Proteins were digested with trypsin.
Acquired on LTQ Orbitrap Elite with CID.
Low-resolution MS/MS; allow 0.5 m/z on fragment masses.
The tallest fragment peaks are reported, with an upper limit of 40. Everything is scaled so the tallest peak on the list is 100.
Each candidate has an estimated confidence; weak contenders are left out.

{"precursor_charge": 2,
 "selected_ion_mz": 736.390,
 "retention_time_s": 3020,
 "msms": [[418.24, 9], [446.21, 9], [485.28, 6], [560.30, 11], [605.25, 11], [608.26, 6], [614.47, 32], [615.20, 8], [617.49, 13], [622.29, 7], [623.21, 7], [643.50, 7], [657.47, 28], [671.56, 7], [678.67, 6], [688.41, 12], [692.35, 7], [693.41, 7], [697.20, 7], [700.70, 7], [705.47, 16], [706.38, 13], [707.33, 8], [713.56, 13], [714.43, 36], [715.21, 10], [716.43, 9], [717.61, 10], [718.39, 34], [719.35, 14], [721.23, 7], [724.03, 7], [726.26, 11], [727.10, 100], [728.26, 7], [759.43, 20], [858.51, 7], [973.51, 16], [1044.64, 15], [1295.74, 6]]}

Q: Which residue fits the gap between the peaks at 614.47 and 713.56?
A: Subtraction gives 99.09, which matches the residue mass of valine (V) (99.07).

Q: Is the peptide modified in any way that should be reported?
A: No, none to report.

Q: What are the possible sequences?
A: LGSGIADVAQWQAR, 99%

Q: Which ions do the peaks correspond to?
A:
- y4, 560.30
- b7, 614.47
- y5, 688.41
- b8, 713.56
- precursor-H2O²⁺, 727.10
- y6, 759.43
- y7, 858.51
- y8, 973.51
- y9, 1044.64

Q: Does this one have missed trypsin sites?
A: None.

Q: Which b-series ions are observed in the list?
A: b7 and b8.

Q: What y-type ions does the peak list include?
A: y4, y5, y6, y7, y8 and y9.